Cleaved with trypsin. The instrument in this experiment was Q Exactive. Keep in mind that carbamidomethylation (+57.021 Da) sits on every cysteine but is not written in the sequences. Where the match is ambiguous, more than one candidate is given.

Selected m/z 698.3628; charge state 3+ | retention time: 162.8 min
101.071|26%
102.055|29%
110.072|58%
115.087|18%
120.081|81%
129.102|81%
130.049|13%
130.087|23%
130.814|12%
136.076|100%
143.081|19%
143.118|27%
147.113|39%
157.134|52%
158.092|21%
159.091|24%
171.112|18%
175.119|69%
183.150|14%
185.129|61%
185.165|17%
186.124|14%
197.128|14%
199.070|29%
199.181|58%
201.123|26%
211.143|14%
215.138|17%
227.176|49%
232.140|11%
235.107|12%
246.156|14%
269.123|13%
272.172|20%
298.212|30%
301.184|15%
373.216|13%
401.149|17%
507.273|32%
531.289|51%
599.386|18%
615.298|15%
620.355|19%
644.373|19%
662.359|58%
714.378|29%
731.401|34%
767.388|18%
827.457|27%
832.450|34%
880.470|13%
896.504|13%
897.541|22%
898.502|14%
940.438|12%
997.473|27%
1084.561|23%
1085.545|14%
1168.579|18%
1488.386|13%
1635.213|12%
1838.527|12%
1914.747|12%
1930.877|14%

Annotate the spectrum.
147.113 -> y1, 507.273 -> y5, 620.355 -> y6, 767.388 -> y7, 880.470 -> y8, 201.123 -> b2, 615.298 -> b5, 714.378 -> b6, 827.457 -> b7, 898.502 -> b8, 1084.561 -> b10, 129.102 -> y1-H2O, 130.087 -> y1-NH3, 301.184 -> y3-H2O, 102.055 -> E immonium

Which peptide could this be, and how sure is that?
ISREEVLAADELM(+15.99)LTSATK
Reliability: 99%
Not ruled out: none close

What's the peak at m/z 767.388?
Ion: y7. m/z: 767.388. Corresponds to the last 7 residues (MLTSATK), charge 1+.

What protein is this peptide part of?
Probable class IV aminotransferase (BB0169, A0A0H3LNS1), residues 260 to 278.

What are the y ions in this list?
y1, y5, y6, y7 and y8.

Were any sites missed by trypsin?
The missed-cleavage count is 1, with no cut after R3.